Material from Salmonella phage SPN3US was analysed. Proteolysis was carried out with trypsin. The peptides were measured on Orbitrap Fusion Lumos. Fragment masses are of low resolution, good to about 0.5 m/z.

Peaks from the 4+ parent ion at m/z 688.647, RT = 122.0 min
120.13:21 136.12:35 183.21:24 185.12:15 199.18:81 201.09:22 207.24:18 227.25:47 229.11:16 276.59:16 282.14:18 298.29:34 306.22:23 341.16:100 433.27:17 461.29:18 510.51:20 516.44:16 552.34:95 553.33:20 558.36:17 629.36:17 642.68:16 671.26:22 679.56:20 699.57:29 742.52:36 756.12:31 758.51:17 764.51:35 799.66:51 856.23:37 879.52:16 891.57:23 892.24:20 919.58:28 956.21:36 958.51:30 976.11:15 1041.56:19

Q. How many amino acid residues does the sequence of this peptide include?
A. The peptide is 25 residues long.

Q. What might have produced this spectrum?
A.
1. LIAYPIAVEALSLIYNKDLVPNPPK, 0.99

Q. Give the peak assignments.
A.
- y3, 341.16
- y5, 552.34
- y7, 764.51
- y8, 879.52
- y12²⁺, 699.57
- y13²⁺, 756.12
- y14²⁺, 799.66
- y15²⁺, 856.23
- y16²⁺, 891.57
- y17²⁺, 956.21
- b2, 227.25
- b3, 298.29
- b4, 461.29
- b5, 558.36
- b7, 742.52
- a2, 199.18
- b10 or y19²⁺, 1041.56
- immonium Y, 136.12
- y5 iso1, 553.33

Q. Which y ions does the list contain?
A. y3, y5, y7, y8, y12, y13, y14, y15, y16 and y17.